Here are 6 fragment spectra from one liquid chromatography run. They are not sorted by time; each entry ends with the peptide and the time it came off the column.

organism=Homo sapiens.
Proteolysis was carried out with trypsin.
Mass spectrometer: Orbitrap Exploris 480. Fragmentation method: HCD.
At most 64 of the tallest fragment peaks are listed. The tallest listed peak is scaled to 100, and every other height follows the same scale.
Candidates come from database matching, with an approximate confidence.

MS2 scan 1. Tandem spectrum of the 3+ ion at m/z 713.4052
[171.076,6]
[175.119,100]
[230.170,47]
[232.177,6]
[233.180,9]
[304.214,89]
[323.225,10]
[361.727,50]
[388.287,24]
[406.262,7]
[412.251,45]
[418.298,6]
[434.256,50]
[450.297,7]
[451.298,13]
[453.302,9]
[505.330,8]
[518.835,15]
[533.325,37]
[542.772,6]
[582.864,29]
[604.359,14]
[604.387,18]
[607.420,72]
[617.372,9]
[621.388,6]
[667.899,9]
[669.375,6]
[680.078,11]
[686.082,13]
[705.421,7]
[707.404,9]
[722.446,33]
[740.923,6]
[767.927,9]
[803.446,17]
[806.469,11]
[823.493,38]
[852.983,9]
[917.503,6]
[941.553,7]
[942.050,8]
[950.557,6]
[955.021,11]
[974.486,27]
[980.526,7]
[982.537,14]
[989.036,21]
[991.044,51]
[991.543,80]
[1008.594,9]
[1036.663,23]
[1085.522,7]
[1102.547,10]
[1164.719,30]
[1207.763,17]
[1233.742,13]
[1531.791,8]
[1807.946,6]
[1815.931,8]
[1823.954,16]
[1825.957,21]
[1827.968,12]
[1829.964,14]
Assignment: (tmtpro)-EVAK(tmtpro)QC(triox)TDK(tmtpro)R [0.90]
Fragment ions: 175.12 [y1], 304.21 [y2++], 361.73 [y3++], 406.26 [a1], 412.25 [y4++], 434.26 [b1], 505.33 [a2], 518.84 [b4++], 533.33 [b2], 542.77 [y6-H2O++], 582.86 [b5++], 604.36 [b3], 607.42 [y2], 705.42 [y3-NH3], 707.40 [precursor-H2O+++], 722.45 [y3], 767.93 [y7++], 803.45 [y8++], 806.47 [y4-NH3], 823.49 [y4], 852.98 [y9++], 974.49 [y5], 1036.66 [b4], 1085.52 [y6-NH3], 1102.55 [y6], 1164.72 [b5], 1531.79 [b8]
Elution time: 36.1 minutes

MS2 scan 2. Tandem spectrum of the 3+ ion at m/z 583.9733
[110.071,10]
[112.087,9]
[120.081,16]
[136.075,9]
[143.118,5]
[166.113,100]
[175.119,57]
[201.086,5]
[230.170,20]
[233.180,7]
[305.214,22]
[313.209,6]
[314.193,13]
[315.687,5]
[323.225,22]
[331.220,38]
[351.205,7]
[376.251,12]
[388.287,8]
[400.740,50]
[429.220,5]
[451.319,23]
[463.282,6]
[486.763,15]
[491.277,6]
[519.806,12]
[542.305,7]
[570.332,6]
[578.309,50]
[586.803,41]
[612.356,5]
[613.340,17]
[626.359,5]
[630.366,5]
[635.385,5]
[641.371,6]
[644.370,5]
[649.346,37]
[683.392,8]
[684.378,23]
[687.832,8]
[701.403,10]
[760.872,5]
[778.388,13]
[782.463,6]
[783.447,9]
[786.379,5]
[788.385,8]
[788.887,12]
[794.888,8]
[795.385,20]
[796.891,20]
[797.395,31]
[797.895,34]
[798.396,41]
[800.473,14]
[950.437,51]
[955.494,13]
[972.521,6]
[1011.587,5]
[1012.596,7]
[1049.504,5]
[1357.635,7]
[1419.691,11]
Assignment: (tmtpro)-ASDAEGDVAALN(deam)RR [0.99]
Fragment ions: 112.09 [immonium R-NH3], 166.11 [y2++], 175.12 [y1], 201.09 [int(AE)], 305.21 [intact tag], 313.21 [y2-H2O], 314.19 [y2-NH3], 315.69 [y5++], 331.22 [y2], 351.21 [y6++], 376.25 [b1], 400.74 [y7++], 429.22 [y3-NH3], 463.28 [b2], 486.76 [y9++], 542.31 [y4-NH3], 578.31 [b3], 586.80 [y11++], 613.34 [y5-NH3], 630.37 [y5], 649.35 [b4], 684.38 [y6-NH3], 687.83 [y13++], 701.40 [y6], 778.39 [b5], 783.45 [y7-NH3], 800.47 [y7], 950.44 [b7], 955.49 [y9-NH3], 972.52 [y9], 1049.50 [b8], 1357.64 [y13-NH3], 1419.69 [b12]
Elution time: 46.9 minutes

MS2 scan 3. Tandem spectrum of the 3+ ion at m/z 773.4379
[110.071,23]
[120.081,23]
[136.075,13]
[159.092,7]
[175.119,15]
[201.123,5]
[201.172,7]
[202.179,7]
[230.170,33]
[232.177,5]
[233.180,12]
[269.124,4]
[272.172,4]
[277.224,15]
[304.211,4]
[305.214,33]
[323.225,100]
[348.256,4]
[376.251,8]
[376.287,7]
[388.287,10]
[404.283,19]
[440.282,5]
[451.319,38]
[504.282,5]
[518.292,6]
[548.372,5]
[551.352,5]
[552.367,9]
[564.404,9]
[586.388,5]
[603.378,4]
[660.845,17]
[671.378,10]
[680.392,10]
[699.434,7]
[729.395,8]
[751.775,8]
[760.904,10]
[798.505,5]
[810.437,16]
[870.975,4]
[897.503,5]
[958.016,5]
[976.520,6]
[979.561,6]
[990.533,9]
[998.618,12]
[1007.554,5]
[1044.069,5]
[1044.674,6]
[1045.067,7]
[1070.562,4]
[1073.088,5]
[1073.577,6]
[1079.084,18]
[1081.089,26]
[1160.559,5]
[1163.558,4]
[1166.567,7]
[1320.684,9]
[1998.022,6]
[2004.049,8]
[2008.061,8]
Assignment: (tmtpro)-VFEGNRPTN(deam)SIVFTK(tmtpro) [0.98]
Fragment ions: 120.08 [immonium F], 305.21 [intact tag], 376.29 [a1], 404.28 [b1], 451.32 [y1], 504.28 [b6++], 551.35 [b2], 552.37 [y2], 660.85 [b9++], 680.39 [b3], 699.43 [y3], 760.90 [b11++], 798.51 [y4], 810.44 [b12++], 958.02 [y14++], 979.56 [a6], 990.53 [b6-NH3], 998.62 [y6], 1007.55 [b6], 1320.68 [b9]
Elution time: 79.4 minutes

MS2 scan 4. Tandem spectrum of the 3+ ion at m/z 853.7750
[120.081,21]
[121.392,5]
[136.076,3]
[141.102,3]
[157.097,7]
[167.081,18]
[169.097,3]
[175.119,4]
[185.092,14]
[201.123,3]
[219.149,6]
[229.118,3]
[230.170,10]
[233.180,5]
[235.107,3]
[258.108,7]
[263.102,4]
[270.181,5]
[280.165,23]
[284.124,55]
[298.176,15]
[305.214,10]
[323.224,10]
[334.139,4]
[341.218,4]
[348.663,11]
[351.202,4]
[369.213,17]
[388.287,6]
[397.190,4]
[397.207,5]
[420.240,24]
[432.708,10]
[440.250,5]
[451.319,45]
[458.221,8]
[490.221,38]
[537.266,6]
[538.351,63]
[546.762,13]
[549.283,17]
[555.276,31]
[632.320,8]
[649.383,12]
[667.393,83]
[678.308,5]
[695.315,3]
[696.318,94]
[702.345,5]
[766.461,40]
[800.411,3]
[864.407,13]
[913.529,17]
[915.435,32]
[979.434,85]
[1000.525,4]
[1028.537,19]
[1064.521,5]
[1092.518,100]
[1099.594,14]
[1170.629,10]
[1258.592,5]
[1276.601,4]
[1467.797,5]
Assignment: (tmtpro)-DEM(ox)PADLPSLAADFVESK(tmtpro) [0.99]
Fragment ions: 120.08 [immonium F], 141.10 [int(PA-CO)], 157.10 [int(PS-CO)], 167.08 [int(PS-H2O)], 169.10 [int(PA)], 185.09 [int(PS)], 201.12 [int(SL)], 229.12 [int(DL)], 235.11 [int(DF-CO)], 258.11 [int(AAD)], 263.10 [int(DF)], 280.17 [int(LPS-H2O)], 284.12 [int(PAD)], 298.18 [int(LPS)], 305.21 [intact tag], 334.14 [int(ADF)], 369.21 [int(PSLA)], 397.21 [int(PADL)], 420.24 [b1], 440.25 [int(PSLAA)], 451.32 [y1], 538.35 [y2], 549.28 [b2], 555.28 [int(PSLAAD)], 632.32 [b3-CH4SO], 649.38 [y3-H2O], 667.39 [y3], 678.31 [b3-H2O], 696.32 [b3], 766.46 [y4], 800.41 [b5-CH4SO], 864.41 [b5], 913.53 [y5], 915.44 [b6-CH4SO], 979.43 [b6], 1064.52 [a7], 1092.52 [b7], 1099.59 [y7], 1170.63 [y8], 1258.59 [b9-H2O], 1276.60 [b9], 1467.80 [y11]
Elution time: 103.1 minutes

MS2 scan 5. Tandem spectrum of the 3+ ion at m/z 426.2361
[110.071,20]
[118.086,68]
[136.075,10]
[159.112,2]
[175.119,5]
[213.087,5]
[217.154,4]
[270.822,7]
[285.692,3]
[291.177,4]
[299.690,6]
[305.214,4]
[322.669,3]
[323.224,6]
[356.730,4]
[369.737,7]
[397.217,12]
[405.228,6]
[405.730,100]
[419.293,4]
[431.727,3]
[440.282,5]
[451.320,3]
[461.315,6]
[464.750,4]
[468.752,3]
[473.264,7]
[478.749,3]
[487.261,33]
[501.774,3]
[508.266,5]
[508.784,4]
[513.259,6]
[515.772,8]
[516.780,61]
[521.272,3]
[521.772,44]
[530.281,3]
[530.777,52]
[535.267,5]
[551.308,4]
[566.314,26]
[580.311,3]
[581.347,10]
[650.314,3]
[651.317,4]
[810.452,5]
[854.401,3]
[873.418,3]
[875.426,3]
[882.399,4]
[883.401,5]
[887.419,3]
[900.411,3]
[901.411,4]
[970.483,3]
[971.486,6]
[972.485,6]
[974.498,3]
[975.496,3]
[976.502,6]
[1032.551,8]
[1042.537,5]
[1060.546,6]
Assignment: (tmtpro)-RHPDYSVV [0.99]
Fragment ions: 110.07 [immonium H], 118.09 [y1], 136.08 [immonium Y], 213.09 [int(PD)], 217.15 [y2], 291.18 [b2-NH3++], 299.69 [b2++], 305.21 [intact tag], 397.22 [b4-NH3++], 405.73 [b4++], 461.32 [b1], 478.75 [b5-NH3++], 487.26 [b5++], 521.77 [b6-H2O++], 530.78 [b6++], 580.31 [b7++], 581.35 [b2-NH3], 810.45 [b4], 1032.55 [a6], 1042.54 [b6-H2O], 1060.55 [b6]
Elution time: 34.6 minutes

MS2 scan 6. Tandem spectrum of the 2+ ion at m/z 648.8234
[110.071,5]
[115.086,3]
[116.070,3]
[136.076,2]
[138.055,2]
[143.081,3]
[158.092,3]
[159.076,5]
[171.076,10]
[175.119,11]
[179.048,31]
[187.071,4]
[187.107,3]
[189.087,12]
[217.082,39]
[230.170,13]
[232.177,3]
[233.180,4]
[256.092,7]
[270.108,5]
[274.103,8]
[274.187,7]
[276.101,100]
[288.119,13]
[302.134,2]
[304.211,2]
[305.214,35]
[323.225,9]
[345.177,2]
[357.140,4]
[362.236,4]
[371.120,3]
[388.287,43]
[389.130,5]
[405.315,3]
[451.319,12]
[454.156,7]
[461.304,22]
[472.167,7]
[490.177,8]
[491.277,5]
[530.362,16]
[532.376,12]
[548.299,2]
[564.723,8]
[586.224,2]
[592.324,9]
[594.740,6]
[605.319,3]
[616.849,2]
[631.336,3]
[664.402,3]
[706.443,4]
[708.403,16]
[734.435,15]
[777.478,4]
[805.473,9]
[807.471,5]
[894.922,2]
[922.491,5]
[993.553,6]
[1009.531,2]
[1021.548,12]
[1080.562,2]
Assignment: TDASDVK(tmtpro)PC(cam) [0.99]
Fragment ions: 159.08 [int(AS)], 179.05 [y1], 187.07 [int(DA)], 189.09 [a2], 217.08 [b2], 256.09 [int(DAS-H2O)], 270.11 [b3-H2O], 274.10 [int(DAS)], 276.10 [y2], 288.12 [b3], 302.13 [int(SDV)], 305.21 [intact tag], 357.14 [b4-H2O], 389.13 [int(DASD)], 472.17 [b5-H2O], 490.18 [b5], 530.36 [int(K(tmtpro)P)], 532.38 [int(VK(tmtpro))], 708.40 [y3], 734.44 [int(SDVK(tmtpro))], 807.47 [y4], 922.49 [y5], 993.55 [a7], 1009.53 [y6], 1021.55 [b7], 1080.56 [y7]
Elution time: 30.9 minutes